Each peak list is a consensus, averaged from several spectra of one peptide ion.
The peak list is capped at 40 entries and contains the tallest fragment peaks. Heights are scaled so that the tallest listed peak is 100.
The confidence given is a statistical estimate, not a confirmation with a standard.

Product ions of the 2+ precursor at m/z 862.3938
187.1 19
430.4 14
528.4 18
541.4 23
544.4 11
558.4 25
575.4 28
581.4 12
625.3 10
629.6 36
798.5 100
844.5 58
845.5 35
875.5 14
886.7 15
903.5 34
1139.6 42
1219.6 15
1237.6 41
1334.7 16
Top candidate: KTGAEVMSVSNDDENK [very likely]
Modified residues: none
Theoretical neutral mass: 1722.7730 Da
Matched intensity: 46%
Backbone bonds with an ion: 5 of 15
Peak assignments: a6 = 558.4, y15^2 = 798.5, a9 = 875.5, b9-NH3 = 886.7, b9 = 903.5, b12 = 1219.6, y11 = 1237.6, b13 = 1334.7

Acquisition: The origin of the sample is Zea mays. Frag. method: HCD. MS2 resolution: low (0.5 m/z tolerance).